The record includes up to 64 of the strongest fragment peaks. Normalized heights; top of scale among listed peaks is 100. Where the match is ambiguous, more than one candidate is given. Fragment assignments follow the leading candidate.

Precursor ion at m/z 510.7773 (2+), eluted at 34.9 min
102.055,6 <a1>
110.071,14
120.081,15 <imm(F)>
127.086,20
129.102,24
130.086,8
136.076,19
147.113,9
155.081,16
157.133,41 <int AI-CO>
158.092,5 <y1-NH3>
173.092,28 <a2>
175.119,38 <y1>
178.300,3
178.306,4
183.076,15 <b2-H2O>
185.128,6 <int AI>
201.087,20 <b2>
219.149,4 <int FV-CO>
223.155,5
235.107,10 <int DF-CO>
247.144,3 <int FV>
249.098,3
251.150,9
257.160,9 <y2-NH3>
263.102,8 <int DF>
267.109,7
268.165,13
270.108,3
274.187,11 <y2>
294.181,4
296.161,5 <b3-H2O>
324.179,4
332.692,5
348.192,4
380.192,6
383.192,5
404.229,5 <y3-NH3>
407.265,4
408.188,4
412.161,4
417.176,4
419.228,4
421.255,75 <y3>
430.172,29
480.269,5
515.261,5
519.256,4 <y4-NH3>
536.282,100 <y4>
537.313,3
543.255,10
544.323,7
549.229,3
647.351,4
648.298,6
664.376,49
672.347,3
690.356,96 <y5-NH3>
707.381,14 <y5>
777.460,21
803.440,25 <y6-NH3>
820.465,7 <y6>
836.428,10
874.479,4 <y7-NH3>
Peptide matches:
1. EAIK[Carbamyl]DFVR (highly likely, 85%)
Mods: carbamylation on K4; Error: +0.1 ppm

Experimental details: The sample comes from Scylla paramamosain. Label-free proteomics of mud crab gills to study responses to low (5 ppt) and high (33 ppt) salinity compared with 25 ppt control, after 6 hours and 10 days of exposure. Three individuals per group were sampled. enzyme=trypsin. Peptides were fragmented with HCD and the spectra were recorded on Orbitrap Fusion Lumos.